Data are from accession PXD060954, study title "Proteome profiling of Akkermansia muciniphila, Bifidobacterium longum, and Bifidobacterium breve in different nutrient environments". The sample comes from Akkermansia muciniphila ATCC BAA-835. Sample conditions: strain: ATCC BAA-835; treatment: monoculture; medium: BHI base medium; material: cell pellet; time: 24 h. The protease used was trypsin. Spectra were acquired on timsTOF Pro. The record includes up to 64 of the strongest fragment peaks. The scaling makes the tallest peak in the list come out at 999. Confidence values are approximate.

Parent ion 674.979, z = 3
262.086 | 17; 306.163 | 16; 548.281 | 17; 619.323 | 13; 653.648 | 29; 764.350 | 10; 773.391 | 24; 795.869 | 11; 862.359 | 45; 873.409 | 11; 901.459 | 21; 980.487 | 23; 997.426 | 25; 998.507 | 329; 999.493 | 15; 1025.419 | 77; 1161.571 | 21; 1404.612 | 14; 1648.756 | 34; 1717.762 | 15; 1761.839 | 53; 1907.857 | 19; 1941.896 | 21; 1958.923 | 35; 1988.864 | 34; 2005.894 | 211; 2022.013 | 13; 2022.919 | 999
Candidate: NM[+15.9949]IDKDEYPQT[-18.0106]AAIEMR
Match probability: 0.85
Not ruled out: anything else [0.15]
Modified residues: oxidation on M2 and dehydration on T11
Molecular formula: C85H135N23O30S2
Share of listed intensity explained: 82%
Backbone bonds with an ion: 9 of 16
Protein's organism: Akkermansia muciniphila
Measured neutral mass: 2021.915 Da
Order not shown by the fragments: N1-M2, D4-E7, T11-A12, I14-E15, M16-R17
Fragment annotation: [(306.163, "y2"), (548.281, "y4"), (619.323, "y5"), (773.391, "y7"), (901.459, "y8"), (998.507, "y9"), (1161.571, "y10"), (1648.756, "y14"), (1761.839, "y15"), (262.086, "b2"), (862.359, "b7"), (1025.419, "b8"), (1404.612, "b12"), (1717.762, "b15"), (980.487, "y9-H2O"), (997.426, "a8"), (653.648, "p-CH4SO^3+"), (2022.919, "p")]